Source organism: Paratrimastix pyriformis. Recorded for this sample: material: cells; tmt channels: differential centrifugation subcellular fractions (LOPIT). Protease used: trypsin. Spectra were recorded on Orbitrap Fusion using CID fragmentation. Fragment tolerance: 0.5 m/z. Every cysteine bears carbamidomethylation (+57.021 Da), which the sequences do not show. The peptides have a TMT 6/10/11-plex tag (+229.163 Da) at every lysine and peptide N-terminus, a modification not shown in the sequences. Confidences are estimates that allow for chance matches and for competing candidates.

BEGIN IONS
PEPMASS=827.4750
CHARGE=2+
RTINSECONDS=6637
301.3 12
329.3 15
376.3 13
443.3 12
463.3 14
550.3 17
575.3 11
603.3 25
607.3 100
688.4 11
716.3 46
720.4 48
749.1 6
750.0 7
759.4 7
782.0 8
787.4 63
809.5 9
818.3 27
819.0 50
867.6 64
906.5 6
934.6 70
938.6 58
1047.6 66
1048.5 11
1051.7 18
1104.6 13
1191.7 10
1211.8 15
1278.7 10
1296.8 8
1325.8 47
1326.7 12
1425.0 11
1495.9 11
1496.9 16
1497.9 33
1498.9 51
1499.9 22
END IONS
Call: VNCLAFIGSSK [99%]
Modifications: only the fixed ones
Chemical formula: C68[13C]8H126N16[15N]2O20S
Theoretical neutral mass: 1652.9326 Da
Mass error: +1.7 ppm
Share of listed intensity explained: 78%
Bond coverage: 10 of 10
Measured neutral mass: 1652.935 Da
Peaks accounted for: 376.3 y(1), 463.3 y(2), 550.3 y(3), 607.3 y(4), 720.4 y(5), 867.6 y(6), 938.6 y(7), 1051.7 y(8), 1211.8 y(9), 1325.8 y(10), 329.3 b(1), 443.3 b(2), 603.3 b(3), 716.3 b(4), 787.4 b(5), 934.6 b(6), 1047.6 b(7), 1104.6 b(8), 1191.7 b(9), 1278.7 b(10), 301.3 a(1), 575.3 a(3), 688.4 a(4), 759.4 a(5), 906.5 a(6), 818.3 precursor-H2O^2, 1048.5 b(7) iso1, 1326.7 y(10) iso1